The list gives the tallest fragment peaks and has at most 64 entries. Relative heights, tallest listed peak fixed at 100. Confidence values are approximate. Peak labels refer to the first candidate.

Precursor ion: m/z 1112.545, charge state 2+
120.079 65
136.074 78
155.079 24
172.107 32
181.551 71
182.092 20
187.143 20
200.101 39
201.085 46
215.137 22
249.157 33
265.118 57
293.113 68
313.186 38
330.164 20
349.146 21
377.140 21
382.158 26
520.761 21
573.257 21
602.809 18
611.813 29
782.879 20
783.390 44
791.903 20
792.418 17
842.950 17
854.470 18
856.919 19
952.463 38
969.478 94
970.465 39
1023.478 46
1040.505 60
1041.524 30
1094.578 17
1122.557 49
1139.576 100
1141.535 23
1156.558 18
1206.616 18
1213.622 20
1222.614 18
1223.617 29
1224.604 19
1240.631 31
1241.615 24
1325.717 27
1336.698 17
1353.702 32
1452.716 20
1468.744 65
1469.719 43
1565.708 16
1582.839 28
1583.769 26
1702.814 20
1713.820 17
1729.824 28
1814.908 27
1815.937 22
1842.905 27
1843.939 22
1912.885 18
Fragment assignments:
ion	m/z
immonium F	120.079
immonium Y	136.074
a2	172.107
b2-H2O	182.092
int(TL-CO)	187.143
b2	200.101
y2-H2O	201.085
int(TL)	215.137
int(YE-CO)	265.118
int(YE)	293.113
b3	313.186
int(TLD)	330.164
y3	382.158
b10++	520.761
b12-H2O++	611.813
b16-H2O++	782.879
b16-NH3++	783.390
b16++	791.903
b17-NH3++	856.919
b9-NH3	952.463
b9	969.478
b10-NH3	1023.478
b10	1040.505
b11-NH3	1122.557
b11	1139.576
b12-H2O	1222.614
b12-NH3	1223.617
b12	1240.631
a13	1325.717
b13-NH3	1336.698
b13	1353.702
b14	1468.744
b17	1729.824
b18	1842.905
Best match: QAIAENRADAVTLDGGFIYEA
Match probability: 99%
Formula: C97H150N26O34 | Theoretical neutral mass: 2223.0808 Da | Explained intensity: 65% | Observed mass: 2223.075 Da | Residues the ladder does not order: Q1-A2, A4-D9, Y19-A21

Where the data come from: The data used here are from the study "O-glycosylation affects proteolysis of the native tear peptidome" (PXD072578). Species: Homo sapiens. Recorded for this sample: material: tear fluid; extract: endogenous peptides (10 kDa filtrate). The peptides were analyzed without enzymatic digestion. Fragmentation: HCD; instrument: Orbitrap Eclipse.